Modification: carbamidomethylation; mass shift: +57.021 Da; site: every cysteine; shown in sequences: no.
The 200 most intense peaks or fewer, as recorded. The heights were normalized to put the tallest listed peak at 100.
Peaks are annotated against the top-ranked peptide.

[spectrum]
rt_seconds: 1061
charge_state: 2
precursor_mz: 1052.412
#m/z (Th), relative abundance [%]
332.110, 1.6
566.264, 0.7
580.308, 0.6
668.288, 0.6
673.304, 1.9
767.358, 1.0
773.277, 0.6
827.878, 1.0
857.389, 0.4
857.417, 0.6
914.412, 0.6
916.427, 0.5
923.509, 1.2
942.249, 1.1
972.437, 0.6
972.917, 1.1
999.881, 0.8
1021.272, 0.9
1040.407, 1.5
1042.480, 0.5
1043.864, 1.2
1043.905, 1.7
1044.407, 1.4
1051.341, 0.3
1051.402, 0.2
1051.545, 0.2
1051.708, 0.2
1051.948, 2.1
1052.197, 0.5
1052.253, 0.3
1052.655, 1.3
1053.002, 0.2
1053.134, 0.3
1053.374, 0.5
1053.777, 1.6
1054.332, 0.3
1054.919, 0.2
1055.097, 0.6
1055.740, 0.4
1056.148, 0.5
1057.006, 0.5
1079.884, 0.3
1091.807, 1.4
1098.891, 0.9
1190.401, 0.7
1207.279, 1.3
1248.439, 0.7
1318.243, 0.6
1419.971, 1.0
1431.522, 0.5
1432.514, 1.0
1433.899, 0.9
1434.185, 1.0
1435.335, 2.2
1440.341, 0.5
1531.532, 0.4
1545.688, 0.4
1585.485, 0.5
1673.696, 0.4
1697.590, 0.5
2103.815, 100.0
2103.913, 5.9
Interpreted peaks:
m/z 2103.815: p
m/z 673.304: y6
m/z 1043.905: p-NH3^2
m/z 1044.407: p-NH3^2 M+1
m/z 1190.401: b10
m/z 914.412: y9
m/z 773.277: b7
m/z 1042.480: y10
m/z 1431.522: b13
m/z 857.389: y8
Match: GPCEDVDECQGPSPCPSGR (0.60); something unlisted (0.40)

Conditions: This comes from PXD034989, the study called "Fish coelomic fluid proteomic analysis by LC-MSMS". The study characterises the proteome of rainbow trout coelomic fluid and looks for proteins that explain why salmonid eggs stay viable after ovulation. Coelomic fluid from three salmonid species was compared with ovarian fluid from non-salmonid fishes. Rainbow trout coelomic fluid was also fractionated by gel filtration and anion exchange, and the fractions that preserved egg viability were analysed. Sample details: organism: Oncorhynchus mykiss. Cleavage enzyme: trypsin. The peptides were measured on timsTOF Pro.